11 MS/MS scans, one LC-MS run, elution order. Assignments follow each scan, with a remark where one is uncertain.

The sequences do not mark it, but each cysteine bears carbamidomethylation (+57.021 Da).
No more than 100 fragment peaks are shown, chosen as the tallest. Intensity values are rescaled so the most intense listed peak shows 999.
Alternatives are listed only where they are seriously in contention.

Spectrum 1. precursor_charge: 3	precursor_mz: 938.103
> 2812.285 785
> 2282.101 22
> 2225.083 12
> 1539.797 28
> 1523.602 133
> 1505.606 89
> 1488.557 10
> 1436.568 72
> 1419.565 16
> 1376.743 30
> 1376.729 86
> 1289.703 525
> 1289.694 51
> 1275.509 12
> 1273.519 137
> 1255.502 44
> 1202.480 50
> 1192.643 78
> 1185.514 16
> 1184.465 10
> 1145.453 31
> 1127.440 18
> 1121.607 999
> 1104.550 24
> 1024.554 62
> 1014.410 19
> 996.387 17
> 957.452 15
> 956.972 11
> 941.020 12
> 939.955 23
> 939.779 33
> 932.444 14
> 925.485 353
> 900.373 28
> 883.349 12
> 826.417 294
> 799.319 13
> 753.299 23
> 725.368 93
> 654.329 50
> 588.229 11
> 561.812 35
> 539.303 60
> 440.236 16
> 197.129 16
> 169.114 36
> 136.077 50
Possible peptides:
1) VGDGDSGPNTGGMGAYSPAPVVTADVHQR, 0.99
Molecular formula: C117H182N36O43S
Organism: Pseudomonas fluorescens
Stretches of unproven order: V1-S6, P8-N9, H27-R29
Peak assignments:
  440.236 y(3)
  539.303 y(4)
  654.329 y(5)
  725.368 y(6)
  826.417 y(7)
  925.485 y(8)
  1024.554 y(9)
  1121.607 y(10)
  1192.643 y(11)
  1289.694 y(12)
  1376.729 y(13)
  1539.797 y(14)
  956.972 y(19)^2+
  2225.083 y(22)
  2282.101 y(23)
  588.229 b(7)
  799.319 b(9)
  900.373 b(10)
  1014.410 b(12)
  1145.453 b(13)
  1202.480 b(14)
  1273.519 b(15)
  1436.568 b(16)
  1523.602 b(17)
  883.349 b(10)-17
  1127.440 b(13)-18
  1184.465 b(14)-18
  1255.502 b(15)-18
  1419.565 b(16)-17
  1505.606 b(17)-18
  2812.285 precursor
  197.129 int. PV
  136.077 imm Y

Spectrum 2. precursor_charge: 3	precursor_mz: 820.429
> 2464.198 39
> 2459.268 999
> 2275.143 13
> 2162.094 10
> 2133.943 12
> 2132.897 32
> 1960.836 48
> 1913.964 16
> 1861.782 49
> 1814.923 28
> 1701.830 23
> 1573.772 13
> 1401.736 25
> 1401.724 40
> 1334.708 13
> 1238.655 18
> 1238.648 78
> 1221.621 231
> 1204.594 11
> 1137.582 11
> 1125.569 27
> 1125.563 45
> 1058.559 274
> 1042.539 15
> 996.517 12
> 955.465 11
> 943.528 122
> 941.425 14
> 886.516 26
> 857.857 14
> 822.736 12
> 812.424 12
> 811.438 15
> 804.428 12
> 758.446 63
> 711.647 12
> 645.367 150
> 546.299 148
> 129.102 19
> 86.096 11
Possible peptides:
1) GKLFVEHGQDIYEGQIVGLNSR, 0.85
Molecular formula: C109H171N31O34
Stretches of unproven order: G1-K2, L3-H7, G8-Q9, D10-E13, G18-L19, N20-R22
Peak assignments:
  546.299 y(5)
  645.367 y(6)
  758.446 y(7)
  886.516 y(8)
  943.528 y(9)
  1137.582 y(20)^2+
  811.438 b(7)
  996.517 b(9)
  1573.772 b(14)
  1701.830 b(15)
  1814.923 b(16)
  1913.964 b(17)
  1042.539 b(19)^2+
  2459.268 precursor
  86.096 imm L/I

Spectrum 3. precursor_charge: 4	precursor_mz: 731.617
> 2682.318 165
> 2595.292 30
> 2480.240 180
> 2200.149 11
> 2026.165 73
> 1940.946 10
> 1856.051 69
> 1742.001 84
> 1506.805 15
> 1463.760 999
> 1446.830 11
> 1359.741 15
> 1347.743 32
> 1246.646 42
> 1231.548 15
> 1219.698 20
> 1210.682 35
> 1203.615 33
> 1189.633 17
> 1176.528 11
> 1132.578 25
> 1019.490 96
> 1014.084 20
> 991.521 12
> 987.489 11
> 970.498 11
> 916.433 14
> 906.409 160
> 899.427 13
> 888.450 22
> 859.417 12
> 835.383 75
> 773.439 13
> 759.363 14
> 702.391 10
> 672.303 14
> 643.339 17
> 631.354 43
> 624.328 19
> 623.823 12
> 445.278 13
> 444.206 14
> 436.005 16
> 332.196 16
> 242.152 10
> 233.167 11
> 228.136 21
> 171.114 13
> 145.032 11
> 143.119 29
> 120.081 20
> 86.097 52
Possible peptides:
1) AGLSDPNRPSGSFMFLGPTGVGKTELCK, 0.90
Molecular formula: C127H203N35O40S2
Stretches of unproven order: A1-L3, P6-M14, G20-K28
Peak assignments:
  991.521 y(9)
  1189.633 y(11)
  1246.646 y(12)
  623.823 y(12)^2+
  1359.741 y(13)
  1506.805 y(14)
  2480.240 y(23)
  2595.292 y(24)
  2682.318 y(25)
  242.152 b(3)
  444.206 b(5)
  916.433 b(18)^2+
  859.417 b(17)-17^2+
  86.097 imm L/I
  120.081 imm F
Probable second peptide in the scan: FLALLAYTDSHGR (2+, m/z 732.39): b(3) 332.196, b(4) 445.278, y(6) 672.303, y(8) 906.409, y(9) 1019.490, y(10) 1132.578, y(11) 1203.615

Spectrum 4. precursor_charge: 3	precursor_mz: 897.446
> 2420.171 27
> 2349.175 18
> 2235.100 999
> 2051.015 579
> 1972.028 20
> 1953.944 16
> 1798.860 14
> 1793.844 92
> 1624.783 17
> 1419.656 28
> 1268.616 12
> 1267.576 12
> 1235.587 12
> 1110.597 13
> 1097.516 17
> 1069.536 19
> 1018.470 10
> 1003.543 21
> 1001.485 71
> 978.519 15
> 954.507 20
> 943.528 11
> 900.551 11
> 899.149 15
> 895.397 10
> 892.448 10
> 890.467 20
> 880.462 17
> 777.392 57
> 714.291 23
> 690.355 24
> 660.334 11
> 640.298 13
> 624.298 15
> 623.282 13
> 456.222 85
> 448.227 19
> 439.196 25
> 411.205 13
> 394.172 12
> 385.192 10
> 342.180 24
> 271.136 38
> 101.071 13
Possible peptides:
1) AAQANPSPPVGPALGQHGVNIMEFCK, 0.90
Molecular formula: C117H184N34O35S2
Organism: Pseudomonas fluorescens
Stretches of unproven order: A1-Q3, P9-L14, G15-H17, G18-I21, M22-K26
Peak assignments:
  714.291 y(5)
  1097.516 y(9)
  1419.656 y(12)
  1953.944 y(18)
  2051.015 y(19)
  1069.536 y(20)^2+
  2235.100 y(21)
  2349.175 y(22)
  2420.171 y(23)
  271.136 b(3)
  342.180 b(4)
  456.222 b(5)
  640.298 b(7)
  439.196 b(5)-17
  623.282 b(7)-17
  101.071 imm Q

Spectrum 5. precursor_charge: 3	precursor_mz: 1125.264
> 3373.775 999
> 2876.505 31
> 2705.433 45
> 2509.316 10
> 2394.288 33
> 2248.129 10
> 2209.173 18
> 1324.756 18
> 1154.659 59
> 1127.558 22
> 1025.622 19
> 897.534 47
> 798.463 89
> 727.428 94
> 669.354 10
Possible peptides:
1) VVDALGNPVDGKGPLGNTETDAVEKVAPGVIWR, 0.90
Molecular formula: C149H241N41O48
Organism: Pseudomonas fluorescens
Stretches of unproven order: V1-L5, G6-N7, P8-V9, G11-K12, G13-V23, P28-R33
Peak assignments:
  727.428 y(6)
  798.463 y(7)
  897.534 y(8)
  1025.622 y(9)
  1154.659 y(10)
  2209.173 y(21)
  2394.288 y(23)
  2509.316 y(24)
  2705.433 y(26)
  2876.505 y(28)
  669.354 b(7)
  3373.775 precursor

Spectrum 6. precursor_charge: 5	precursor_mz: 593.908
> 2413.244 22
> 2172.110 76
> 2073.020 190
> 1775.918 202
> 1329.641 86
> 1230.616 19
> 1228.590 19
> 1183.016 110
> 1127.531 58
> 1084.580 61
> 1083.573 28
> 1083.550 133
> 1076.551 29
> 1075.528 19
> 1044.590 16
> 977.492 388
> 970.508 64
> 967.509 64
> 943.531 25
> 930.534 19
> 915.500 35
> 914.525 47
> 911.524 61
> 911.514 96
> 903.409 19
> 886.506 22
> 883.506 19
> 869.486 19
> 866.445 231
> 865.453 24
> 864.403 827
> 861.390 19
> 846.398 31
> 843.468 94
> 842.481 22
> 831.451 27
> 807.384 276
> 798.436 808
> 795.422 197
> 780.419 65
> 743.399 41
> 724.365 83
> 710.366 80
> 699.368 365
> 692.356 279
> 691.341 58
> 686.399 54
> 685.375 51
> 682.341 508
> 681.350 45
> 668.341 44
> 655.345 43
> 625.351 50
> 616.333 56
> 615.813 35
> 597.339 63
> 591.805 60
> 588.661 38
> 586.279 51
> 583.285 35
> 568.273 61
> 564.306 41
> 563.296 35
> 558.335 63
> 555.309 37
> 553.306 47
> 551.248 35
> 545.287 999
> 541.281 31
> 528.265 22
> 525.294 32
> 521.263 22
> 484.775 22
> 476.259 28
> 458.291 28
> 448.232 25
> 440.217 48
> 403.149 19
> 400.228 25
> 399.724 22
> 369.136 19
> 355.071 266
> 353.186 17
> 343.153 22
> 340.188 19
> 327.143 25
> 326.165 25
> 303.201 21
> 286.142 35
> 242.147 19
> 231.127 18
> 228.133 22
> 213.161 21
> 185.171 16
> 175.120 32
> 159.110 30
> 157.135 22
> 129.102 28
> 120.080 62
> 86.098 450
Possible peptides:
1) VQDPLEIVGLRDTTVTTCTGVEMFRK, 0.90
Molecular formula: C127H213N35O42S2
Organism: Pseudomonas fluorescens
Stretches of unproven order: V1-Q2, D3-P4, G9-V15, G20-V21, E22-K26
Peak assignments:
  710.366 y(5)
  866.445 y(7)
  967.509 y(8)
  1127.531 y(9)
  1228.590 y(10)
  1329.641 y(11)
  691.341 y(18)^3+
  724.365 y(19)^3+
  2413.244 y(21)
  228.133 b(2)
  440.217 b(4)
  553.306 b(5)
  682.341 b(6)
  795.422 b(7)
  869.486 b(16)^2+
  129.102 y(1)-18
  564.306 y(4)-17
  692.356 y(5)-18
  807.384 y(14)-17^2+
  864.403 y(15)-18^2+
  286.142 int. GVE
  340.188 int. PLE
  86.098 imm L/I
  120.080 imm F

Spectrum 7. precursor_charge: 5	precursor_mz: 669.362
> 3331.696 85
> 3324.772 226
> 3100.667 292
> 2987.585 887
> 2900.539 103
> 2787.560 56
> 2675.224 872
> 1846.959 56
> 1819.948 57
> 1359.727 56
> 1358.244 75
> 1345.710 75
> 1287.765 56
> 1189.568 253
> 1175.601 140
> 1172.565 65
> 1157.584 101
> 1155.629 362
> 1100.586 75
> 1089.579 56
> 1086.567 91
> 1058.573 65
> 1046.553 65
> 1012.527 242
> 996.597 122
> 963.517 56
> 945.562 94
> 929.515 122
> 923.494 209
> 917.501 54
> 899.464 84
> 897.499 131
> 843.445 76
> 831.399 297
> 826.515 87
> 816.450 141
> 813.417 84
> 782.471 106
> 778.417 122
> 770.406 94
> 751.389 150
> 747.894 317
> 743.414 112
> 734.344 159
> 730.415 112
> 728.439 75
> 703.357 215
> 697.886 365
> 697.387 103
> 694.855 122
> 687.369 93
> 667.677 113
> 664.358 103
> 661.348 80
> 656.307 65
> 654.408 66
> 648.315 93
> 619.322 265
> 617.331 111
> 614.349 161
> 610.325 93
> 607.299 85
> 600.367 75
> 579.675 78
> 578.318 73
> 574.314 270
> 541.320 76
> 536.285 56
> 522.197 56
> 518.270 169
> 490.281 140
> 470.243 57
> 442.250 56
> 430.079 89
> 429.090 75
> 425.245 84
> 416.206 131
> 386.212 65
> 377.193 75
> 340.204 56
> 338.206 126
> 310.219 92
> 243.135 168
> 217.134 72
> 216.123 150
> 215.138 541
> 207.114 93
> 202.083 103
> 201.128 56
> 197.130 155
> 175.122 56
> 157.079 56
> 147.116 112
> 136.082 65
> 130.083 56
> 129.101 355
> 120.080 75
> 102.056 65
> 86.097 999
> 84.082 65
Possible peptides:
1) ELISNASDAVDKLRFEALSKPELLEGGAELK, 0.90
Molecular formula: C147H244N38O50
Organism: Pseudomonas fluorescens
Stretches of unproven order: E1-L2, N5-A6, S7-S19, E22-L23, G26-K31
Peak assignments:
  574.314 y(6)
  703.357 y(7)
  816.450 y(8)
  1058.573 y(10)
  1155.629 y(11)
  578.318 y(11)^2+
  1358.244 y(25)^2+
  2900.539 y(27)
  2987.585 y(28)
  3100.667 y(29)
  243.135 b(2)
  687.369 b(19)^3+
  338.206 b(3)-18
  425.245 b(4)-18
  610.325 b(6)-18
  747.894 b(14)-18^2+
  102.056 a(1)
  215.138 a(2)
  84.082 imm K-17
  86.097 imm L/I
  120.080 imm F
Probable second peptide in the scan: IKGLELGADDYLAKPFNPDELMAR (4+, m/z 669.85): y(1) 175.122, y(4) 490.281, y(5) 619.322, b(11) 1175.601, y(10) 1189.568, b(13) 1359.727

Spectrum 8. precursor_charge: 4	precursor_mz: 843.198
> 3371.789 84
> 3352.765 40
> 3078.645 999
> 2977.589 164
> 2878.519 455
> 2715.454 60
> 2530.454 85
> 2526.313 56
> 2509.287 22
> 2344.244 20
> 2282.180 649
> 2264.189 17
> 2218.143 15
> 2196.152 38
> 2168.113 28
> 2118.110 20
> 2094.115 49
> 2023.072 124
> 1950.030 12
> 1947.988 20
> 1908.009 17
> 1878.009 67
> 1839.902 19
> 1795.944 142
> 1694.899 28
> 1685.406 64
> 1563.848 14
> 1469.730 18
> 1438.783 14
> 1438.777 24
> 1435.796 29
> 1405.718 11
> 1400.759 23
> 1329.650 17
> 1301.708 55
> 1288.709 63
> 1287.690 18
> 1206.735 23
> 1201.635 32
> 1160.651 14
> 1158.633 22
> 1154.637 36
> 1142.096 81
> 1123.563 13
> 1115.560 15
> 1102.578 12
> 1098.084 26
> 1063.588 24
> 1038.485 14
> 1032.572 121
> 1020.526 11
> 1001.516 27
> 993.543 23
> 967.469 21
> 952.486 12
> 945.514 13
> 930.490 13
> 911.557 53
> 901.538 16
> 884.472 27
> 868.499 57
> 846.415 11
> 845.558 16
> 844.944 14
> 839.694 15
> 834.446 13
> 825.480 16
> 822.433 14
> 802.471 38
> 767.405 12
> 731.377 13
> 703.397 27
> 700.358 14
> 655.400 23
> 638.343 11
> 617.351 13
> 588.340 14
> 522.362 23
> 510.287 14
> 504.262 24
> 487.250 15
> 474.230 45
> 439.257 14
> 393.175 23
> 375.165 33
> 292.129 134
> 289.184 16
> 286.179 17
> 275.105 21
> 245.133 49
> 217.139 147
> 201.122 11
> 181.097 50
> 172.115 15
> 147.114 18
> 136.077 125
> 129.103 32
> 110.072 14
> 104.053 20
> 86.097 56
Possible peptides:
1) YQTVYSQRPGAVAAPTAGLHFDQPLLDAIAAK, 0.90
Molecular formula: C153H237N41O45
Organism: Pseudomonas fluorescens
Stretches of unproven order: Y1-Q2, S6-R8, G10-A14, P15-L19, D22-Q23, P24-L26, D27-I29
Peak assignments:
  147.114 y(1)
  289.184 y(3)
  588.340 y(6)
  911.557 y(9)
  1154.637 y(11)
  1301.708 y(12)
  1438.777 y(13)
  1878.009 y(18)
  2344.244 y(24)
  2715.454 y(27)
  2878.519 y(28)
  2977.589 y(29)
  3078.645 y(30)
  292.129 b(2)
  393.175 b(3)
  1123.563 b(9)
  129.103 y(1)-18
  201.122 y(2)-17
  930.490 y(18)-18^2+
  275.105 b(2)-17
  375.165 b(3)-18
  474.230 b(4)-18
  439.257 int. PLLD
  86.097 imm L/I
  110.072 imm H
  136.077 imm Y
Probable second peptide in the scan: MISTANITMQFGAKPLFENVSVK (3+, m/z 842.78): b(2) 245.133, b(7) 731.377, y(7) 822.433, y(9) 1032.572, y(13) 1435.796, y(14) 1563.848, y(15) 1694.899, y(16) 1795.944, y(18) 2023.072, y(19) 2094.115, y(21) 2282.180

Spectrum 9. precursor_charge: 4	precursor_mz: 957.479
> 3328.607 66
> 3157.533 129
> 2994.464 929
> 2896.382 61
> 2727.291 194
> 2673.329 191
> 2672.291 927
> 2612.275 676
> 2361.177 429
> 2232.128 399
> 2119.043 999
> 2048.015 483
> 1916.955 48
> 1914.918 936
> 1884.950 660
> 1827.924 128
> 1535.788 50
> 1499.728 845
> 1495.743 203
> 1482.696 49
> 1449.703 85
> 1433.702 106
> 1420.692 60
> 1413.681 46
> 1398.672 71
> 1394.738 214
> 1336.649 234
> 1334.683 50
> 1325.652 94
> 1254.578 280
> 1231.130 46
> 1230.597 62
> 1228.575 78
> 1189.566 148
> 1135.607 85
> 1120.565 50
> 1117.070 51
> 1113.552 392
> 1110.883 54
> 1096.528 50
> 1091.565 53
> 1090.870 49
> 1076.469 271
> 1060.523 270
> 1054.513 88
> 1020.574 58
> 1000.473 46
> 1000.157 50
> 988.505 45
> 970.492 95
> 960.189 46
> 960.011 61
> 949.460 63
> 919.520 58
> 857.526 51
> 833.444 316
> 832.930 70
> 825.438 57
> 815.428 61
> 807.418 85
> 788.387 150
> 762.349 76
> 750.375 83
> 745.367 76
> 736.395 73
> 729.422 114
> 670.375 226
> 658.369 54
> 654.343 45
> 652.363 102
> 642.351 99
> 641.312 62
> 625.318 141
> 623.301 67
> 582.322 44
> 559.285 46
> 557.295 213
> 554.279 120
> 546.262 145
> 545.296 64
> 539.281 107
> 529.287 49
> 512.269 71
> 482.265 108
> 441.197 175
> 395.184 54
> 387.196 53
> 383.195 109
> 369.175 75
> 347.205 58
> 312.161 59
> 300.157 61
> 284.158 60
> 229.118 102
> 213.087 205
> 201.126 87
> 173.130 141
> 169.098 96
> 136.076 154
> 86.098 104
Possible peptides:
1) DIASLGIYPAVDPLDSTSRQLDPNVIGQEHYDTAR, 0.90
Molecular formula: C166H260N46O58
Organism: Pseudomonas fluorescens
Stretches of unproven order: D1-I2, S4-G6, P9-A10, P13-D22, P23-V25, G27-E29, H30-D32, T33-R35
Peak assignments:
  347.205 y(3)
  762.349 y(6)
  1076.469 y(9)
  1189.566 y(10)
  1499.728 y(13)
  750.375 y(13)^2+
  2612.275 y(23)
  2727.291 y(24)
  1413.681 y(25)^2+
  2994.464 y(27)
  3157.533 y(28)
  1090.870 y(29)^3+
  229.118 b(2)
  300.157 b(3)
  557.295 b(6)
  670.375 b(7)
  833.444 b(8)
  1482.696 y(13)-17
  369.175 b(4)-18
  482.265 b(5)-18
  539.281 b(6)-18
  652.363 b(7)-18
  815.428 b(8)-18
  201.126 a(2)
  383.195 int. PAVD
  441.197 int. DPLD
  86.098 imm L/I
  136.076 imm Y

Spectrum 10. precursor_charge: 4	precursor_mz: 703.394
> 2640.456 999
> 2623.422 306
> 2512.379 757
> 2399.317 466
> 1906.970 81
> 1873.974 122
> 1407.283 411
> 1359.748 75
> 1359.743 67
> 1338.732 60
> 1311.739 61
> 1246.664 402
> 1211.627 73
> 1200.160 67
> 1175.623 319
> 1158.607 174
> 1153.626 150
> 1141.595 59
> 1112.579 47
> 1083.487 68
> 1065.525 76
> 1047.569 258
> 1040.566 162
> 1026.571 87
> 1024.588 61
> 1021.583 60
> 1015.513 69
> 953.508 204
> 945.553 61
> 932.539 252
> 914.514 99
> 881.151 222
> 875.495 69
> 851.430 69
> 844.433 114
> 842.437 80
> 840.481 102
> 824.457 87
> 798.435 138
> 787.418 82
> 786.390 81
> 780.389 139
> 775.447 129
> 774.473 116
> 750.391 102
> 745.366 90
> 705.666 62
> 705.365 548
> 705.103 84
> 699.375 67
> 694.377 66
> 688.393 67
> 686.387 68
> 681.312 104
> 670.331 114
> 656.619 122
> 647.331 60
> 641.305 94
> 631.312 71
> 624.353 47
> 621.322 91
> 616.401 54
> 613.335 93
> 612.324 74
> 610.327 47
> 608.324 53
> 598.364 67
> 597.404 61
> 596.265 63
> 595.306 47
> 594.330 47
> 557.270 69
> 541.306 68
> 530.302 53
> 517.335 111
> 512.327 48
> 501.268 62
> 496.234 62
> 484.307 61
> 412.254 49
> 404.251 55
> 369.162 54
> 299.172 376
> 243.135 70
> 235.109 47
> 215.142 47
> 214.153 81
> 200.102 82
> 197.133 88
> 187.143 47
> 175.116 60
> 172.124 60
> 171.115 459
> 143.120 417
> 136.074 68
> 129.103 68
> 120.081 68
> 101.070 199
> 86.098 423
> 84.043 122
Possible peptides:
1) AVQIDAADAVKIELIAQDGTATVLKEK, 0.90
Molecular formula: C123H212N32O42
Organism: Pseudomonas fluorescens
Stretches of unproven order: A1-V2, D5-Q17, D18-A21, K25-K27
Peak assignments:
  404.251 y(3)
  517.335 y(4)
  616.401 y(5)
  2399.317 y(23)
  1200.160 y(23)^2+
  2512.379 y(24)
  2640.456 y(25)
  171.115 b(2)
  299.172 b(3)
  412.254 b(4)
  875.495 b(17)^2+
  1047.569 b(21)^2+
  129.103 y(1)-18
  2623.422 y(25)-17
  1311.739 y(25)-18^2+
  143.120 a(2)
  84.043 imm E-18
  86.098 imm L/I
  101.070 imm Q

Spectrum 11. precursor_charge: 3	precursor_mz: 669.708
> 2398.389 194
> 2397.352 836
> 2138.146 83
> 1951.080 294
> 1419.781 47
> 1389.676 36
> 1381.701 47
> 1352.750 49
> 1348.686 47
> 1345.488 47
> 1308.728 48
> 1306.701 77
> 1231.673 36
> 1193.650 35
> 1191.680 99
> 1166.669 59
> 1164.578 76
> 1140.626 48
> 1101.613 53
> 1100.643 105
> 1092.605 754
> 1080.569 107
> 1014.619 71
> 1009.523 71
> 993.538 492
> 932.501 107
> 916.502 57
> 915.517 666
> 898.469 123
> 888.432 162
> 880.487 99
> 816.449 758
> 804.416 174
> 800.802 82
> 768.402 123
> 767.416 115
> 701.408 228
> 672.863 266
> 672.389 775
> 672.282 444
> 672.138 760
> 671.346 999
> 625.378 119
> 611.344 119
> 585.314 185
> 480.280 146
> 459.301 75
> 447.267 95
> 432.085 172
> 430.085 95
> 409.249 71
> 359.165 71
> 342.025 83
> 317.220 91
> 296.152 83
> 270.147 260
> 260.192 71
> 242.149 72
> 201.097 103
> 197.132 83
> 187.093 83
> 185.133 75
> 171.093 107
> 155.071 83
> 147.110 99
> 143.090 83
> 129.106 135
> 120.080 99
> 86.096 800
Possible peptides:
1) (-17.03)-QLALAIRDEVVDLEAAGIK, 0.70
2) (-17.03)-QLALALRDEVVDLEAAGIK, 0.30
Peak assignments (first sequence):
  147.110 y(1)
  260.192 y(2)
  317.220 y(3)
  459.301 y(5)
  701.408 y(7)
  816.449 y(8)
  915.517 y(9)
  409.249 b(4)
  480.280 b(5)
  993.538 b(9)
  1092.605 b(10)
  1191.680 b(11)
  1306.701 b(12)
  1419.781 b(13)
  197.132 a(2)
  242.149 int. AGI
  86.096 imm L/I

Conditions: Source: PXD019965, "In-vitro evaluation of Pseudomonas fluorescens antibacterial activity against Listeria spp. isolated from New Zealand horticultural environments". organism=Pseudomonas fluorescens. Pseudomonas fluorescens isolates from an apple packhouse that inhibit Listeria on solid media were profiled by whole-cell lysate proteomics to compare secretion system proteins, especially the type VI secretion system, among strains. Four strains were analysed. Sample details: material: cells; medium: BHI broth; time: 24 h growth; extract: whole-cell lysate, tryptic digest. Proteolytic enzyme: trypsin. Mass spectrometer: TripleTOF 6600.